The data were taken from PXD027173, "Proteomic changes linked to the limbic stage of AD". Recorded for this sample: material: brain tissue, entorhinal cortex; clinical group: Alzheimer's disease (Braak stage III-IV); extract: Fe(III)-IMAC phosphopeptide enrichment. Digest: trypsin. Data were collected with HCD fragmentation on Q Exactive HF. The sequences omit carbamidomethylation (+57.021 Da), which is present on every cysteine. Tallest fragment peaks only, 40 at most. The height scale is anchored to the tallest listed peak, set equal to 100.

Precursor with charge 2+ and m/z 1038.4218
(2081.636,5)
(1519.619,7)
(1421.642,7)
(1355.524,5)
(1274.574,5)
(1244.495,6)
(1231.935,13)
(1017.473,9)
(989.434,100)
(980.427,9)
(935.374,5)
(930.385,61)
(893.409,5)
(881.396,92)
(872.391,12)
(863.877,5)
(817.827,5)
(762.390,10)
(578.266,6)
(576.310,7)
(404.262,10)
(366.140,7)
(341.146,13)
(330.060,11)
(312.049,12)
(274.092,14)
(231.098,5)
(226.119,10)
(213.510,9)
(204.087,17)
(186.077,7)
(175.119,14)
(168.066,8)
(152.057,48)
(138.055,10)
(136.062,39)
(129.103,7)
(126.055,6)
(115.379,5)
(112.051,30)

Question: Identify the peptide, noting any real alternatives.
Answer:
1. SEPQDFQEADS[Phospho]WGDTKR - confident, 99%

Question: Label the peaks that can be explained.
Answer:
175.119 → y(1)
226.119 → internal PQ
341.146 → internal PQD
404.262 → y(3)
576.310 → y(5)
762.390 → y(6)
817.827 → y(13)++
881.396 → y(15)-H3PO4++
930.385 → y(15)++
989.434 → prec-H3PO4++
1017.473 → y(9)-H3PO4
1244.495 → y(10)
1274.574 → y(11)-H3PO4
1355.524 → y(11)-NH3
1421.642 → y(12)-H3PO4
1519.619 → y(12)

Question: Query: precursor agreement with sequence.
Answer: The error is +1.0 ppm relative to the theoretical m/z of 1038.4207.